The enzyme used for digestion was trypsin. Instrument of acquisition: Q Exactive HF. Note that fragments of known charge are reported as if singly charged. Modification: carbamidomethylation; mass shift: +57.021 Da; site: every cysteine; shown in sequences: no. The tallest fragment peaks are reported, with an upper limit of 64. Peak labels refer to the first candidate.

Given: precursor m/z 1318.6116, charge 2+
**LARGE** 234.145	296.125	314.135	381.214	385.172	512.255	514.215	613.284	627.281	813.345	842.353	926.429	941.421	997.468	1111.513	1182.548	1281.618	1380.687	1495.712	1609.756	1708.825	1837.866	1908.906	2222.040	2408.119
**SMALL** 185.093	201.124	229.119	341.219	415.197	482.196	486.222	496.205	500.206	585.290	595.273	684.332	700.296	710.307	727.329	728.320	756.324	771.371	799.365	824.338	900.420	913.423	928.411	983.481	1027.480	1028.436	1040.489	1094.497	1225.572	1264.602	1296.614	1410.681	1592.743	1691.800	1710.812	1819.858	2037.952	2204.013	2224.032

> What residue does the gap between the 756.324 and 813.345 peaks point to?
The peaks are 57.021 apart, matching glycine (G) with residue mass 57.021.

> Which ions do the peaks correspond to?
234.145 [y2 +SK]; 381.214 [y3 +F]; 627.281 [y5 +DM]; 756.324 [y6 +E]; 813.345 [y7 +G]; 926.429 [y8 +I]; 997.468 [y9 +A]; 1111.513 [y10 +N]; 1182.548 [y11 +A]; 1281.618 [y12 +V]; 1380.687 [y13 +V]; 1495.712 [y14 +D]; 1609.756 [y15 +N]; 1708.825 [y16 +V]; 1837.866 [y17 +E]; 1908.906 [y18 +A]; 2037.952 [y19 +E]; 2222.040 [y21 +PS]; 2408.119 [y22 +W]; 229.119 [b2 +DI]; 415.197 [b3 +W]; 512.255 [b4 +P]; 728.320 [b6 +SE]; 799.365 [b7 +A]; 928.411 [b8 +E]; 1027.480 [b9 +V]; 1710.812 [b16]; 1592.743 [y15-NH3]; 1691.800 [y16-NH3]; 1819.858 [y17-H2O]; 2204.013 [y21-H2O]; 201.124 [a2]; 771.371 [a7]; 185.093 [internal PS]; 296.125 [internal PSE-H2O]; 314.135 [internal PSE]; 385.172 [internal PSEA]; 514.215 [internal PSEAE]; 613.284 [internal PSEAEV]

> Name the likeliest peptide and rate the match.
DIWPSEAEVNDVVANAIGEDMFSK
Reliability: 99%
Next best: none in contention